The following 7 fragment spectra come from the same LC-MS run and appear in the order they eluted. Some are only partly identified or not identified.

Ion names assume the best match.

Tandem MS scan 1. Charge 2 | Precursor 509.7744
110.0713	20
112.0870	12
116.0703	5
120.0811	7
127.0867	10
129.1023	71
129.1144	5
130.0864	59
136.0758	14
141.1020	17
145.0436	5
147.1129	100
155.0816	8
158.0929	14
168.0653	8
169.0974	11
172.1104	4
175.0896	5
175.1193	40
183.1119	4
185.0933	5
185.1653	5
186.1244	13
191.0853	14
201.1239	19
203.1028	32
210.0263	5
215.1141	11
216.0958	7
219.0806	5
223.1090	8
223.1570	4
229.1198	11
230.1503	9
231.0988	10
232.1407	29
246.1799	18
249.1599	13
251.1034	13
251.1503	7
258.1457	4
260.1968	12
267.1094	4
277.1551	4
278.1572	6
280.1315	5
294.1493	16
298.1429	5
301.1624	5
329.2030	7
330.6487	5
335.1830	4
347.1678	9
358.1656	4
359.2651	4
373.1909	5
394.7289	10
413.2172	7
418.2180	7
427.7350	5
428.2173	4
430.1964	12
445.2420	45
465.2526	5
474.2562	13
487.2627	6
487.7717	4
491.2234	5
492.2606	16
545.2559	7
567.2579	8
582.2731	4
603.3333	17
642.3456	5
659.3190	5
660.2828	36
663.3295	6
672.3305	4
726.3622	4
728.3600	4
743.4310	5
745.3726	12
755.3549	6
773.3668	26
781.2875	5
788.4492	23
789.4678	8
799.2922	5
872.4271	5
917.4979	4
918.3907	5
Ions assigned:
y1 +K: 147.1129
y2 +V: 246.1799
y3 +L: 359.2651
y5 +ED: 603.3333
y6 +K(+57.02): 788.4492
y6²⁺: 394.7289
y7 +E: 917.4979
b2 +TE: 231.0988
b4 +K(+57.02)E: 545.2559
b5 +D: 660.2828
b5²⁺: 330.6487
b6 +L: 773.3668
b7 +V: 872.4271
y1-H2O: 129.1023
y1-NH3: 130.0864
b6-H2O: 755.3549
a2: 203.1028
a6: 745.3726
Best candidate: TEK(+57.02)EDLVK
Estimated probability: 75%
Not ruled out: -
Neutral mass: 1017.534 Da

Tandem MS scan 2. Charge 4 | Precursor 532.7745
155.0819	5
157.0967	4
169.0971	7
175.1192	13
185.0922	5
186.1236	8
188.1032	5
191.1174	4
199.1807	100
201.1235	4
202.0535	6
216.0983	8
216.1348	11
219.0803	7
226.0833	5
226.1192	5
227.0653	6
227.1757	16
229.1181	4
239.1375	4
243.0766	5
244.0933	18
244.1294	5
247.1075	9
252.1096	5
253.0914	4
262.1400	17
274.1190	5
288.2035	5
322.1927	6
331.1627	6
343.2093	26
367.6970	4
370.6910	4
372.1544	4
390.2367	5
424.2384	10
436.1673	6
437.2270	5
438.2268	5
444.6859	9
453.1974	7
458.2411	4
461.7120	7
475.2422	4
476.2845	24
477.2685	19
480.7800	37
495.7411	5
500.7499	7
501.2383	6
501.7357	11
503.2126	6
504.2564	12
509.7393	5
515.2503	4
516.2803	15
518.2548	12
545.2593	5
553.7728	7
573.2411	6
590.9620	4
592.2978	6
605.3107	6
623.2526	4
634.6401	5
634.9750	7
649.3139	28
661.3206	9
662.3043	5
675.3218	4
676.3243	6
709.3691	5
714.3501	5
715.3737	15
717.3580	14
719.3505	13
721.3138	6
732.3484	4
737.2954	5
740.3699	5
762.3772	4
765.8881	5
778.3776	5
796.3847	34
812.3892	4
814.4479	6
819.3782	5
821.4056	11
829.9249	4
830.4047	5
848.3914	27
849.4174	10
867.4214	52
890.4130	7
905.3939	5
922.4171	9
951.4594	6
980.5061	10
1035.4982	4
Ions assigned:
y2 +DK: 262.1400
y3 +K: 390.2367
y4 +S: 477.2685
y4²⁺: 239.1375
y5 +D: 592.2978
y6 +G: 649.3139
y7 +F: 796.3847
y8 +A: 867.4214
y9 +I: 980.5061
y13²⁺: 765.8881
y14²⁺ +Q: 829.9249
y16²⁺ +DQ: 951.4594
y16³⁺: 634.6401
b2 +LI: 227.1757
b7: 849.4174
y2-H2O: 244.1294
y7-H2O: 778.3776
y14-NH3²⁺: 821.4056
a2: 199.1807
internal-DSK: 331.1627
internal-DQQ: 372.1544
internal-HNK(+57.02): 437.2270
y16³⁺+i: 634.9750
Best candidate: LIDQQNHNK(+57.02)IAFGDSKDK
Estimated probability: 45%
Not ruled out: LIDQQNH(+57.02)NKIAFGDSKDK, 25%
The fragments leave the site open.
Neutral mass: 2127.069 Da

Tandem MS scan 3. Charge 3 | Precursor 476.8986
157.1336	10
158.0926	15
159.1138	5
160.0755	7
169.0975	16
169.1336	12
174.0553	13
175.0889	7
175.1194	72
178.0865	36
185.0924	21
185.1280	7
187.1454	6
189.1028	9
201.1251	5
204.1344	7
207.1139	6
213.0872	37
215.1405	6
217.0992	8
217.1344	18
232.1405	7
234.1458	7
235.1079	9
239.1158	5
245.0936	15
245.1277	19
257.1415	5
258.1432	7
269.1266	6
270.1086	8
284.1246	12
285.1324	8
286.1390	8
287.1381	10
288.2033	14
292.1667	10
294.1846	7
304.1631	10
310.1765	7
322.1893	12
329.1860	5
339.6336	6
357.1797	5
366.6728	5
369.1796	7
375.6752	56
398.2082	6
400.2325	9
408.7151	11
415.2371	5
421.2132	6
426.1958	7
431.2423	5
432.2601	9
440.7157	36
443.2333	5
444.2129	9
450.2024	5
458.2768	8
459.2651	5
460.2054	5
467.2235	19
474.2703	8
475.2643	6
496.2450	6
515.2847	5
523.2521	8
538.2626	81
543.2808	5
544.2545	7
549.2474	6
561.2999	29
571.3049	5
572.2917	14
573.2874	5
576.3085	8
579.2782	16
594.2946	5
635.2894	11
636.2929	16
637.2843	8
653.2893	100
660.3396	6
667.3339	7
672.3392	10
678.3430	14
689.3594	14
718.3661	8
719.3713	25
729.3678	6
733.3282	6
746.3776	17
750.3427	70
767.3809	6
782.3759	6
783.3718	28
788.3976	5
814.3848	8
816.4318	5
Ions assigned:
y1 +R: 175.1194
y2 +E: 304.1631
y3 +Y: 467.2235
y4 +A: 538.2626
y5 +D: 653.2893
y6 +P: 750.3427
y6²⁺: 375.6752
b2 +YK: 292.1667
b3 +E: 421.2132
b5 +AS: 579.2782
b6 +V: 678.3430
y1-NH3: 158.0926
y2-NH3: 287.1381
y3-NH3: 450.2024
y6-H2O²⁺: 366.6728
b6-H2O: 660.3396
internal-ASV: 258.1432
internal-PDA: 284.1246
Best candidate: YKEASVPDAYER selected as M+1
Estimated probability: 99%
Not ruled out: -
Backbone bonds with an ion: 9 of 11; Source protein: Glucose-6-phosphate 1-dehydrogenase (101746394, A0A8R2AV25); Neutral mass: 1427.674 Da (M+1 peak)

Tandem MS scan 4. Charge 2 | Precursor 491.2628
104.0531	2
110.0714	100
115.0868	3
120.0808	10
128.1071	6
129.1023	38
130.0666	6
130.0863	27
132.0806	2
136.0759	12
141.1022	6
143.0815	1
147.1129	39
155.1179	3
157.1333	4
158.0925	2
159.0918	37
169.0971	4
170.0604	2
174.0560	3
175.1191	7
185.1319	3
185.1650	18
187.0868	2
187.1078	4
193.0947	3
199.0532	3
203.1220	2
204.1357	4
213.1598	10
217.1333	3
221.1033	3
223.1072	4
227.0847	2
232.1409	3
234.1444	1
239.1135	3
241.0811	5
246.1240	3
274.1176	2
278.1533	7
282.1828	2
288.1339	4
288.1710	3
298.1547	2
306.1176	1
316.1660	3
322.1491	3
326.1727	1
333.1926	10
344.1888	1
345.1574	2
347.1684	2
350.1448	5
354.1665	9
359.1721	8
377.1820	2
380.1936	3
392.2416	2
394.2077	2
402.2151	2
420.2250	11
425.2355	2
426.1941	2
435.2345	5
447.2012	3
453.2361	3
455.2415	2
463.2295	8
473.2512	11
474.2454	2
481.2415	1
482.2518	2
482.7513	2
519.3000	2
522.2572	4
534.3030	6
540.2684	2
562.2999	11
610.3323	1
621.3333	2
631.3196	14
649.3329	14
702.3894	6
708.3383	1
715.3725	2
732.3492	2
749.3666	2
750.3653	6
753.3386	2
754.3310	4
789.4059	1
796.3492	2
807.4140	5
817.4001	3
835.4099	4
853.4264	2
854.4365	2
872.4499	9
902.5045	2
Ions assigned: no ion series assigned
Best candidate: unknown
Neutral mass: 980.511 Da

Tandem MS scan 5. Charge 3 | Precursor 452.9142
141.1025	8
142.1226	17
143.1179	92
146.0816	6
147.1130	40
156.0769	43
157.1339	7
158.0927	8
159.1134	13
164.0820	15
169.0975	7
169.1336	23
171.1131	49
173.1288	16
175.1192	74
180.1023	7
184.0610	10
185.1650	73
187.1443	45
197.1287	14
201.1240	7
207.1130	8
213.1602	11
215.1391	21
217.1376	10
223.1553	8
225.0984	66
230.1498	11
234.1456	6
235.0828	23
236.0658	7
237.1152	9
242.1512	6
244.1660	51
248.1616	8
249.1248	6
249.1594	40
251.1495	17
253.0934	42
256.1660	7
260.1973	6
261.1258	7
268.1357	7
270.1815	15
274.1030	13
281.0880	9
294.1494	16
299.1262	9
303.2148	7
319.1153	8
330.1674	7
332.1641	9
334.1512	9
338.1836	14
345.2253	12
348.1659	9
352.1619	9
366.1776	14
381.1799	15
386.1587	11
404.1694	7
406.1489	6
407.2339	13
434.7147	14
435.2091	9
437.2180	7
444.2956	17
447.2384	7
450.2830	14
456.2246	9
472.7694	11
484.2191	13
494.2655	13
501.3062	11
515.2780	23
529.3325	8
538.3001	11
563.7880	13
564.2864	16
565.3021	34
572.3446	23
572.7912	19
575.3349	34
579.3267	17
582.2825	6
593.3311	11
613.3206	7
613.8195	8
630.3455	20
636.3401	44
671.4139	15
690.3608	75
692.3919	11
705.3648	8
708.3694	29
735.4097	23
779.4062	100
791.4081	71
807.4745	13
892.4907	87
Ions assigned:
y1 +R: 175.1192
y2 +K: 303.2148
y3 +F: 450.2830
y4 +E: 579.3267
y5 +E: 708.3694
y6 +A: 779.4062
y7 +L: 892.4907
y8²⁺ +H: 515.2780
y9²⁺ +N(+0.98): 572.7912
b2 +LV: 213.1602
y1-NH3: 158.0927
y5-H2O: 690.3608
y9-H2O²⁺: 563.7880
y10-H2O²⁺: 613.3206
a2: 185.1650
precursor-NH3³⁺: 447.2384
internal-VN(+0.98)H: 352.1619
internal-N(+0.98)HL: 366.1776
internal-N(+0.98)HLA: 437.2180
y9-H2O²⁺+i: 564.2864
y10-H2O²⁺+i: 613.8195
Best candidate: LVN(+0.98)HLAEEFKR
Estimated probability: 99%
Not ruled out: -
Backbone bonds with an ion: 9 of 10; Neutral mass: 1355.721 Da

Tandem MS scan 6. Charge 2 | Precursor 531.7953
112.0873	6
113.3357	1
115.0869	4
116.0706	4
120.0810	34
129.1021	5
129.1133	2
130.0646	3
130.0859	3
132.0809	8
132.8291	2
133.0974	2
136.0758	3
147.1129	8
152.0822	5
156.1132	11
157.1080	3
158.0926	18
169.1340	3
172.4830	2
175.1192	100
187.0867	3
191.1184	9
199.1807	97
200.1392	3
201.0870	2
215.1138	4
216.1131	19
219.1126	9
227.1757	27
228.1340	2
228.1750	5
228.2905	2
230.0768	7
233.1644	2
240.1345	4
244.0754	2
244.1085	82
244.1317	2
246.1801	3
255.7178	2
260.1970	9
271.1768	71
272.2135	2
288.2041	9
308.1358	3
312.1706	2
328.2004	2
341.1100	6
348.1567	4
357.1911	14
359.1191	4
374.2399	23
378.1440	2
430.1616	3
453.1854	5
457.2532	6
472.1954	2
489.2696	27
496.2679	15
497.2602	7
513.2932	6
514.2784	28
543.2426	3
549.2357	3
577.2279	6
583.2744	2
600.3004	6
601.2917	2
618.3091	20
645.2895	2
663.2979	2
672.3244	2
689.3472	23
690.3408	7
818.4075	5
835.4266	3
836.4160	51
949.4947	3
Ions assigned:
y1 +K: 147.1129
y2 +I: 260.1970
y4 +N(+0.98)N: 489.2696
y5 +E: 618.3091
y7 +FA: 836.4160
y8 +I: 949.4947
b2 +LI: 227.1757
b3 +F: 374.2399
b6 +AEN(+0.98): 689.3472
y1-H2O: 129.1021
y1-NH3: 130.0859
y5-H2O: 600.3004
y7-H2O: 818.4075
b6-NH3: 672.3244
a2: 199.1807
internal-EN(+0.98)N-H2O: 341.1100
internal-FAE: 348.1567
internal-EN(+0.98)N: 359.1191
immonium F: 120.0810
Best candidate: LIFAEN(+0.98)NIK
Estimated probability: 80%
Not ruled out: LIFAENN(+0.98)IK, 20%
The fragments leave the site open.
Neutral mass: 1061.576 Da

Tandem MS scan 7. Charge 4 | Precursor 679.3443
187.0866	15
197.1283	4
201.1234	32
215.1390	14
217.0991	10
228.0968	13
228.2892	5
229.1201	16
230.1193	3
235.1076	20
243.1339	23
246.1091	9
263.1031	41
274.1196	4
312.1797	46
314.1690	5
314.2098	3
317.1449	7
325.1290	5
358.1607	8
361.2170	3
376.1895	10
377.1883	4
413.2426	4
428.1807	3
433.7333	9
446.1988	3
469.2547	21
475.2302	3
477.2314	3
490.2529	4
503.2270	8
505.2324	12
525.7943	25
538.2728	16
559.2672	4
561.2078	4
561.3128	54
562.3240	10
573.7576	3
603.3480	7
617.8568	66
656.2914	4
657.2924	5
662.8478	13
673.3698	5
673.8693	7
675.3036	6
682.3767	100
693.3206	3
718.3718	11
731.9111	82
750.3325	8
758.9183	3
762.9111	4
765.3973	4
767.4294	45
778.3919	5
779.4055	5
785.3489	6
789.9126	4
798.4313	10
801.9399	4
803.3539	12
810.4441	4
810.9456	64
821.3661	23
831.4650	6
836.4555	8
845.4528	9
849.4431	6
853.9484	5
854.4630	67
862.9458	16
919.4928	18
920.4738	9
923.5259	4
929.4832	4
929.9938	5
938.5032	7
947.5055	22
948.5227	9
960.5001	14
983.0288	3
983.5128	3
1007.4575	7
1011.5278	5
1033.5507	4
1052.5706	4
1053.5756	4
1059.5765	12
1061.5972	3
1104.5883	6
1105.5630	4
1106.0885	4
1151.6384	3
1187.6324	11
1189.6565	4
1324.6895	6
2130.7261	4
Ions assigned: no ion series assigned
Best candidate: not identified
Neutral mass: 2713.348 Da

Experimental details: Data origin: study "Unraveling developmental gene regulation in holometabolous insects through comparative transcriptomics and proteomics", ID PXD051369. Origin (species): Bombyx mori. Sample conditions: material: whole animal; time: egg, freshly laid (white); stage: egg. Digested with trypsin. Instrument: Orbitrap Exploris 480, HCD.